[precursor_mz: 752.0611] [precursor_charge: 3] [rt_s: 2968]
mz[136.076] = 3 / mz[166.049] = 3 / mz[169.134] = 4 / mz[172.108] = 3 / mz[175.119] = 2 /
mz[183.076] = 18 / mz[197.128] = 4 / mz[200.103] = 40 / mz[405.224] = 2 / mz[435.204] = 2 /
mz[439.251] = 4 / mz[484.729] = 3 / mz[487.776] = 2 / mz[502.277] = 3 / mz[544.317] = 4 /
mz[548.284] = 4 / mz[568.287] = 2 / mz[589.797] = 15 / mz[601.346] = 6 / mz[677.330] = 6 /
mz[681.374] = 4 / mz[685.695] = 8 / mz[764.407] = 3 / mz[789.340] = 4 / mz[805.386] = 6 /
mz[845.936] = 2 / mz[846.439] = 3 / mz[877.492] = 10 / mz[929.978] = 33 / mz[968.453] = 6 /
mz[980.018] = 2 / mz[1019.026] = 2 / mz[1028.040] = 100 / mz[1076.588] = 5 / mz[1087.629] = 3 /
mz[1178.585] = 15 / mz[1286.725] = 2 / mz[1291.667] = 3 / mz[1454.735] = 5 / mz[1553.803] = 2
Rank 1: AQPVPAHVYLPLYQEIMER (prob. 99%)
Modifications: none | Molecular formula: C104H160N26O28S | Precursor mass error: -0.1 ppm | Share of listed intensity explained: 90%
Identified fragments: 136.076 imm(Y), 169.134 int PV-CO, 172.108 a2, 175.119 y1, 183.076 b2-NH3, 197.128 int PV, 200.103 b2, 405.224 int VPAH, 435.204 y3, 484.729 y7++, 502.277 int PVPAH, 548.284 y4, 568.287 int PAHVY, 589.797 y9++, 601.346 int PVPAHV, 677.330 y5, 681.374 int PAHVYL, 685.695 y17+++, 805.386 y6, 845.936 y13++, 846.439 y13++ isotope, 929.978 y15++, 968.453 y7, 1019.026 y17-H2O++, 1028.040 y17++, 1076.588 b10, 1178.585 y9, 1286.725 b12, 1291.667 y10, 1454.735 y11, 1553.803 y12

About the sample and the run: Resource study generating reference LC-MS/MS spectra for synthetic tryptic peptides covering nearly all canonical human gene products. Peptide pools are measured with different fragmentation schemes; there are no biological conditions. Conditions of this sample: run type: standard. For these spectra the fragmentation method was HCD. Sample: chemically synthesised peptides.